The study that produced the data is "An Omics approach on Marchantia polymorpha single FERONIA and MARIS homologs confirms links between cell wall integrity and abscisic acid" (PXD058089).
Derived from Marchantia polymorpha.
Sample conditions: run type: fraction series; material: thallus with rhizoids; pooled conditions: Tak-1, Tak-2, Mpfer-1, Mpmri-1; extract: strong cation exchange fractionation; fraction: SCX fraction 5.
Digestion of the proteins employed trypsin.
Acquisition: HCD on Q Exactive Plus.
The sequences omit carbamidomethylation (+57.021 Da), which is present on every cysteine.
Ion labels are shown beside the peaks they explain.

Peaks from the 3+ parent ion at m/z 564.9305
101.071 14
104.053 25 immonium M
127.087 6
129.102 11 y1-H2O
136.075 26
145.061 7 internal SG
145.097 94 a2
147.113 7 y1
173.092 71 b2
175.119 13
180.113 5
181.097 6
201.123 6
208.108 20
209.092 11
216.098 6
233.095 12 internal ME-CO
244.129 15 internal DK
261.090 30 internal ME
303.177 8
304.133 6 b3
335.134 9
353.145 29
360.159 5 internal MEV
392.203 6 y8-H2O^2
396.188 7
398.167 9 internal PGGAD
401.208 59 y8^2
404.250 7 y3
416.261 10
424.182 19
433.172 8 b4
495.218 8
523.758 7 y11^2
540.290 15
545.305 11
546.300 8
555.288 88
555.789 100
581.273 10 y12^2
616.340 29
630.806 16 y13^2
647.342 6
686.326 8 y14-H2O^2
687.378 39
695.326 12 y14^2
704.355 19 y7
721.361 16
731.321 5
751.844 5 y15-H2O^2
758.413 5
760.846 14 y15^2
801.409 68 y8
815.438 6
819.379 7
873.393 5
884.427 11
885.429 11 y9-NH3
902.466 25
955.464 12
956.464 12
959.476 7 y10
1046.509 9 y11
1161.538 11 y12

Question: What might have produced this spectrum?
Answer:
- TAMEVDSGTPGGADKEK, 99%

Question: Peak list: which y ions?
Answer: y1, y3, y7, y8, y10, y11, y12, y13, y14 and y15.

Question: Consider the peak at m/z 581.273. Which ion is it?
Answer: Peak at m/z 581.273, assigned y12^2: the last 12 residues (DSGTPGGADKEK), charge 2+.

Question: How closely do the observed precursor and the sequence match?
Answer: The calculated m/z equals 564.9297; accordingly, the error equals +1.4 ppm.